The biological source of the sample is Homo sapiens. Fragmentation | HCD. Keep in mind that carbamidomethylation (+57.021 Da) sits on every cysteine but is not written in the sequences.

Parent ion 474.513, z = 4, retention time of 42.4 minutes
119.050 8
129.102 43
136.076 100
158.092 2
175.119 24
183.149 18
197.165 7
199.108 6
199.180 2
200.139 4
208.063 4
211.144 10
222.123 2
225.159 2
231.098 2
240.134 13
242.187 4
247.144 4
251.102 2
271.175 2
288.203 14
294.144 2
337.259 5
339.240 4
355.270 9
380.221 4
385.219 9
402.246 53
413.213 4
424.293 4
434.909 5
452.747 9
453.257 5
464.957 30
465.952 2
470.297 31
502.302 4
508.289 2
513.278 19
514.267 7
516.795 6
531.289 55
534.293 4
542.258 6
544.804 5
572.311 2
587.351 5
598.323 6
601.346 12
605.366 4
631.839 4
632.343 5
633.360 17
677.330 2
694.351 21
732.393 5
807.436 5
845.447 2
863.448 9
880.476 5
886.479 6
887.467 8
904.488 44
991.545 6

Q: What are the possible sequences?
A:
- KLLDYTEKPLYENLR (99%)

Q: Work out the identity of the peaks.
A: 175.12 (y(1) +R); 288.20 (y(2) +L); 402.25 (y(3) +N); 531.29 (y(4) +E); 694.35 (y(5) +Y); 807.44 (y(6) +L); 904.49 (y(7) +P); 452.75 (y(7)^2); 516.80 (y(8)^2 +K); 631.84 (y(10)^2 +TE); 242.19 (b(2) +KL); 355.27 (b(3) +L); 470.30 (b(4) +D); 633.36 (b(5) +Y); 863.45 (b(7) +TE); 991.55 (b(8) +K); 544.80 (b(9)^2 +P); 601.35 (b(10)^2 +L); 158.09 (y(1)-NH3); 271.18 (y(2)-NH3); 385.22 (y(3)-NH3); 513.28 (y(4)-H2O); 677.33 (y(5)-NH3); 886.48 (y(7)-H2O); 887.47 (y(7)-NH3); 572.31 (y(9)-H2O^2); 225.16 (b(2)-NH3); 337.26 (b(3)-H2O); 845.45 (b(7)-H2O); 605.37 (a(5)); 632.34 (prec^3); 183.15 (int. PL-CO); 211.14 (int. PL); 231.10 (int. TE); 339.24 (int. KPL); 502.30 (int. KPLY); 136.08 (imm Y)

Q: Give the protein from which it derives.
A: Serine/threonine-protein kinase VRK1 (VRK1, Q99986), residues 307 to 321.

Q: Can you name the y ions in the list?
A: y1, y2, y3, y4, y5, y6, y7, y8 and y10.

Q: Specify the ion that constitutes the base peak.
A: You are looking at imm Y at m/z 136.076, which corresponds to the immonium ion of tyrosine.

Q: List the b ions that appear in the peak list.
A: b2, b3, b4, b5, b7, b8, b9 and b10.